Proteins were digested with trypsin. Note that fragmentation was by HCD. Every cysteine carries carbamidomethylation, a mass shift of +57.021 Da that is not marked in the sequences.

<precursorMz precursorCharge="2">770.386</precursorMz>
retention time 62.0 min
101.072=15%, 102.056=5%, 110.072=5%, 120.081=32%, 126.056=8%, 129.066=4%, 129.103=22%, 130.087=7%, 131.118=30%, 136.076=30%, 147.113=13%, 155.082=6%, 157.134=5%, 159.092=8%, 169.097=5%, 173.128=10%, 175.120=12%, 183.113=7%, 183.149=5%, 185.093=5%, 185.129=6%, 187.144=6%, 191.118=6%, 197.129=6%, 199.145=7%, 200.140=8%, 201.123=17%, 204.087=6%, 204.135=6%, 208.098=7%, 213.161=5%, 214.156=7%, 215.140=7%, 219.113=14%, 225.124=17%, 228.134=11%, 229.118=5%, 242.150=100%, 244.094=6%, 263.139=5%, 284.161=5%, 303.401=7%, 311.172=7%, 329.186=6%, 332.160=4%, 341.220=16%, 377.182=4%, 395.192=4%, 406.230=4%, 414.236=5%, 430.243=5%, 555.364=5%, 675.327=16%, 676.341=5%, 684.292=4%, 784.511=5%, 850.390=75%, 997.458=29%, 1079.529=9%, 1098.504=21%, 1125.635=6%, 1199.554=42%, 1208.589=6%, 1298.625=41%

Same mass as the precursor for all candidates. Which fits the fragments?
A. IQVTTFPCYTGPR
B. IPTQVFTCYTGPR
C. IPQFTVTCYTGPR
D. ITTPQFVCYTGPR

Pick A, IQVTTFPCYTGPR. Looking at matched b and y ions, we get 9 for A, 2 for B, 2 for C and 3 for D.

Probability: 0.99
What each peak is:
101.072 → imm Q
120.081 → imm F
136.076 → imm Y
155.082 → int(GP)
173.128 → int(VT-CO)
175.120 → y1+
183.113 → int(VT-H2O)
200.140 → int(QV-CO)
201.123 → int(VT)
214.156 → a2+
225.124 → b2-NH3+
228.134 → int(QV)
242.150 → b2+
341.220 → b3+
430.243 → y4+
850.390 → y7+
997.458 → y8+
1098.504 → y9+
1199.554 → y10+
1298.625 → y11+